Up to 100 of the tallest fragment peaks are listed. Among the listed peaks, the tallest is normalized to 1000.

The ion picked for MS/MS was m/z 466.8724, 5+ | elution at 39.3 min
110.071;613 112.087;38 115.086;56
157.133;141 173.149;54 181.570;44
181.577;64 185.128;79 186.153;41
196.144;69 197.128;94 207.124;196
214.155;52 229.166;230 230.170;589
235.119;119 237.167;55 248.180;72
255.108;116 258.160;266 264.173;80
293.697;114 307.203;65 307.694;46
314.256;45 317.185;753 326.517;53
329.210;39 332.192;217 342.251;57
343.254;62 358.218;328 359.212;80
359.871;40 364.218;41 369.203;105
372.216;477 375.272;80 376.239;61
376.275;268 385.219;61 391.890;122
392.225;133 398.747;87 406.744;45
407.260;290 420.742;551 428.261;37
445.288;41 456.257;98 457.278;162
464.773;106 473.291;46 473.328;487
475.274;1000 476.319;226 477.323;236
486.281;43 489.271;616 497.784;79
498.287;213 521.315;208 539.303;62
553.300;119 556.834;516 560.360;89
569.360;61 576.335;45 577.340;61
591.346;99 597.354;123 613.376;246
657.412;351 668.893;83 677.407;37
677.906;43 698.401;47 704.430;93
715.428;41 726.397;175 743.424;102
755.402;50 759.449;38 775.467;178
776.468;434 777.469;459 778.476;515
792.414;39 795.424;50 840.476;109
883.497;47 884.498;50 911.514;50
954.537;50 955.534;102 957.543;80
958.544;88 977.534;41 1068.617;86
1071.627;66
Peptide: (+229.16)-ERVEPHQLAIDRPSPK(+229.16) (0.99)
Modifications: a TMT 6/10/11-plex tag on the N-terminus and a TMT 6/10/11-plex tag on K16
Calculated monoisotopic mass: 2329.3272 Da
Backbone bonds with an ion: 15 of 15
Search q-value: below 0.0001
From protein: Alpha-tubulin N-acetyltransferase 1 (Atat1, Q8K341)
Position in protein: 147-162
Organism: Mus musculus
Residues whose order the peaks leave open: none
Assignments: 376.275 (y1); 473.328 (y2); 237.167 (y2++); 560.360 (y3); 657.412 (y4); 329.210 (y4++); 407.260 (y5++); 464.773 (y6++); 521.315 (y7++); 556.834 (y8++); 613.376 (y9++); 677.407 (y10++); 359.212 (b1); 258.160 (b2++); 307.694 (b3++); 743.424 (b4); 372.216 (b4++); 840.476 (b5); 420.742 (b5++); 977.534 (b6); 489.271 (b6++); 326.517 (b6+++); 553.300 (b7++); 369.203 (b7+++); 398.747 (y5-NH3++); 911.514 (y6-NH3); 456.257 (y6-NH3++); 668.893 (y10-NH3++); 498.287 (b2-NH3); 597.354 (b3-NH3); 726.397 (b4-NH3); 715.428 (a4); 157.133 (internal LA-CO); 185.128 (internal LA); 207.124 (internal PH-CO); 235.119 (internal PH); 385.219 (internal RVE); 110.071 (H immonium); 112.087 (R-NH3 immonium); 230.170 (tag ion); 677.906 (y10++ 13C)

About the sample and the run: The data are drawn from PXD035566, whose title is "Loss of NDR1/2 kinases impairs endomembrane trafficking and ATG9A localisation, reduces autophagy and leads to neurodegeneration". Sample organism: Mus musculus. Conditions of this sample: strain: C57BL/6J background; material: hippocampus; time: postnatal day 20; extract: total proteome (phospho-enrichment flow-through), high-pH reversed-phase fraction; tmt mix: 5 control and 5 Ndr1/2 double knockout hippocampi; fraction: high-pH fraction 4. Cleaved with trypsin. MS instrument: Orbitrap Eclipse | fragmentation: HCD.